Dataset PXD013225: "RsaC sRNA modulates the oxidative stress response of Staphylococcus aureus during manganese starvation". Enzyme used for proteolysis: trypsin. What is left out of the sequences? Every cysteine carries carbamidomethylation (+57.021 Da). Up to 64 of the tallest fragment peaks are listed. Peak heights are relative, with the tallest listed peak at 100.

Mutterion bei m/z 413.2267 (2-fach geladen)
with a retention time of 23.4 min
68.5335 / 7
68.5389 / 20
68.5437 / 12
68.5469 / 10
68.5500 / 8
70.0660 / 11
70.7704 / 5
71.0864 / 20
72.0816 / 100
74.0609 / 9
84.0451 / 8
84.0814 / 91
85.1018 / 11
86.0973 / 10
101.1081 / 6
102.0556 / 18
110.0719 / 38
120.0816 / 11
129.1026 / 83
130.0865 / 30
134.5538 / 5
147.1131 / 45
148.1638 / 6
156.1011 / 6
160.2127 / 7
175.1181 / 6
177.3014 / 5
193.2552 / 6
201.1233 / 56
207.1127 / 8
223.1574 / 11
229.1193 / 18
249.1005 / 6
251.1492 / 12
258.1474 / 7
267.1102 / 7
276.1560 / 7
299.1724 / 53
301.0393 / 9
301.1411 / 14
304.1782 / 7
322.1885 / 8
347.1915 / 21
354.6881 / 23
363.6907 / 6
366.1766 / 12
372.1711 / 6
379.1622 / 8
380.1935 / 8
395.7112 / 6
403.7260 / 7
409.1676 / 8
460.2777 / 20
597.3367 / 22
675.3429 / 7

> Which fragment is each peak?
y1+ (147.11), y2+ (276.16), y3+ (347.19), y4+ (460.28), y5+ (597.34), y5++ (299.17), y6++ (363.69), b2+ (229.12), b3+ (366.18), y1-H2O+ (129.10), y1-NH3+ (130.09), y2-H2O+ (258.15), y6-H2O++ (354.69), a2+ (201.12), internal-HI-CO (223.16), internal-EH-H2O (249.10), internal-HI (251.15), internal-EH (267.11), internal-HIA (322.19), internal-EHI (380.19), imm. V (72.08), imm. E-H2O (84.05), imm. K-NH3 (84.08), imm. L/I (86.10), imm. K (101.11), imm. E (102.06), imm. H (110.07)

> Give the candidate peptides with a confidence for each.
* VEHIAEK: 99%

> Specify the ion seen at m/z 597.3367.
It is y5+ at m/z 597.3367: the last 5 residues (HIAEK), charge 1+.

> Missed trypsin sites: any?
No missed sites.

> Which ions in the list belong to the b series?
b2 and b3.

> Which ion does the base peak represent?
m/z 72.0816: imm. V, the immonium ion of valine.